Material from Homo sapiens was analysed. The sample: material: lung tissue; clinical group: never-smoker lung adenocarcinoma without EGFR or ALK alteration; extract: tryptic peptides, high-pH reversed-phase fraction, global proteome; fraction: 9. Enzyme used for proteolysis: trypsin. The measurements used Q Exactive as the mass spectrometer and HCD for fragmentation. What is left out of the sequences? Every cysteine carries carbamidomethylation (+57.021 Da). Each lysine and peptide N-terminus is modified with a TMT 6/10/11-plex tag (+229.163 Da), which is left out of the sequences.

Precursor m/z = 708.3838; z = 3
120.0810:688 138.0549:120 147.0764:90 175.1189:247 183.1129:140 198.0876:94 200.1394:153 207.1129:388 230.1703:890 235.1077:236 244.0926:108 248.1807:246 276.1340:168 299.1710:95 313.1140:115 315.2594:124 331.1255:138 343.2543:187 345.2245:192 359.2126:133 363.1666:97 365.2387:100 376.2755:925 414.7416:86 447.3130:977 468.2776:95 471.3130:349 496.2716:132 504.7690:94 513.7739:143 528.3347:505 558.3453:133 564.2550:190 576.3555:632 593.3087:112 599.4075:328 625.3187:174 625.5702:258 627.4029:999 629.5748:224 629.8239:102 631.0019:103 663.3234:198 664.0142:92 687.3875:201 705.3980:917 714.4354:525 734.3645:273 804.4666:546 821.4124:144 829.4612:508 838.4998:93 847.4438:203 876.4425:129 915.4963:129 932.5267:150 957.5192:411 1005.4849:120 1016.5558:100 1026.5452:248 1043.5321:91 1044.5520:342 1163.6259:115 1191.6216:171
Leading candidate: LQGVSDQSFQVEEAK, 0.99
Formula: C87[13C]8H153N21[15N]2O31
Calculated monoisotopic mass: 2122.1312 Da
Share of listed intensity explained: 73%
Bonds covered: 14 of 14
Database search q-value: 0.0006
Source protein: Laminin subunit gamma-2 (LAMC2, Q13753)
Taxon: Homo sapiens
Neutral mass: 2122.130 Da
Order taken from the database: none
Peak assignments:
immonium F 120.0810
int(SF-CO) 207.1129
tag ion 230.1703
int(SF) 235.1077
int(DQ) 244.0926
int(FQ) 276.1340
int(SDQ-H2O) 313.1140
a1 315.2594
int(SDQ) 331.1255
b1 343.2543
int(QSF) 363.1666
y1 376.2755
y2 447.3130
b2 471.3130
b3 528.3347
y3-H2O 558.3453
y3 576.3555
a4 599.4075
b4 627.4029
y4-H2O 687.3875
y4 705.3980
b5 714.4354
y5 804.4666
b6 829.4612
y6-NH3 915.4963
y6 932.5267
b7 957.5192
a8 1016.5558
b8-H2O 1026.5452
b8 1044.5520
a9 1163.6259
b9 1191.6216